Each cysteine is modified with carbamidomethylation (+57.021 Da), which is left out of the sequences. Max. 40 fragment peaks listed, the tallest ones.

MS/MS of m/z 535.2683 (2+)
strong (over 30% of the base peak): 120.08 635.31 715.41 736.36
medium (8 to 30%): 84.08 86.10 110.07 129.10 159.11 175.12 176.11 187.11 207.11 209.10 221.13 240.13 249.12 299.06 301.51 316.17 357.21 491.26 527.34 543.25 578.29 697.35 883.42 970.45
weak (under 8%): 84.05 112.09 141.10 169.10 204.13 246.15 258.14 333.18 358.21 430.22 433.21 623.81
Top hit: VSFTGSSATGR 99%
Modified residues: none
Molecular formula: C44H72N14O17
Calculated monoisotopic mass: 1068.5200 Da
Bond coverage: 8 of 10
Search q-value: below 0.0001
Measured neutral mass: 1068.522 Da
Order not fixed by the main ion series: S7-A8, T9-G10
Fragment ions: 175.12 = y1, 333.18 = y3, 491.26 = y5, 578.29 = y6, 635.31 = y7, 736.36 = y8, 883.42 = y9, 970.45 = y10, 187.11 = b2, 433.21 = y9-H2O++, 169.10 = b2-H2O, 316.17 = b3-H2O, 159.11 = a2, 221.13 = FT-CO internal, 249.12 = FT internal, 112.09 = imm. R-NH3, 120.08 = imm. F

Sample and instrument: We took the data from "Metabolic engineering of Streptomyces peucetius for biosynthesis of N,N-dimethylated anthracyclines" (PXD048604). The sample derives from Streptomyces peucetius subsp. caesius. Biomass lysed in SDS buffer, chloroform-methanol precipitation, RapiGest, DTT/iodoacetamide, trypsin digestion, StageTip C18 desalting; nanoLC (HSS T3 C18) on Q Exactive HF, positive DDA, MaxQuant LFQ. Proteins were digested with trypsin. Instrument used: Q Exactive HF. Fragmentation used: HCD.